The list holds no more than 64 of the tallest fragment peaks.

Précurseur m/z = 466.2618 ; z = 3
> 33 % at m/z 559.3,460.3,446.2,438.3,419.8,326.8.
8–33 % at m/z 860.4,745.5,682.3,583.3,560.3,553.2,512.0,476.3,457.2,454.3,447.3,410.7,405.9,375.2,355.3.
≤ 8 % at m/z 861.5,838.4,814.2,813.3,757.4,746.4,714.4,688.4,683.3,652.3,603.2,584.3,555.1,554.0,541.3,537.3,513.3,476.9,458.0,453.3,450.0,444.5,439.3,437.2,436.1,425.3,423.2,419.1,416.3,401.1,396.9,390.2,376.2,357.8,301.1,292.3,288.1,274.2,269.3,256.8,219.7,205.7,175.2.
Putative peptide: [TMT6plex]-AHVDGELATVR (confidence 0.99)
PTMs: a TMT 6/10/11-plex tag on the N-terminus; Molecular formula: C57[13C]4H102N17[15N]O19; Calculated mass: 1395.7673 Da; Mass error: -2.7 ppm; Matched intensity: 77%; Bond coverage: 9 of 10; Protein match: 2-Hydroxyacid oxidase 1 (Hao1, B0BNF9); Protein positions: 86-96; Stretches of unproven order: A1-H2
Labelled peaks: [(175.2, "y1"), (274.2, "y2"), (326.8, "b4++"), (355.3, "b5++"), (375.2, "y3"), (376.2, "y3 isotope"), (410.7, "b6-H2O++"), (419.8, "b6++"), (438.3, "b2"), (439.3, "b2 isotope"), (446.2, "y4"), (447.3, "y4 isotope"), (460.3, "p-H2O+++"), (476.3, "b7++"), (512.0, "b8++"), (537.3, "b3"), (553.2, "b9-H2O++"), (559.3, "y5"), (560.3, "y5 isotope"), (652.3, "b4"), (688.4, "y6"), (745.5, "y7"), (746.4, "y7 isotope"), (838.4, "b6"), (860.4, "y8"), (861.5, "y8 isotope")]

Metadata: Derived from Rattus norvegicus. Sample details: strain: Han Wistar (RjHan:WI); time: 12 weeks on diet; diet: CDAA and CSAA animals mixed in one TMT plex. The sample was digested using trypsin. Instrument: Orbitrap Fusion Lumos, CID. The fragment scans are low resolution (about ±0.5 m/z).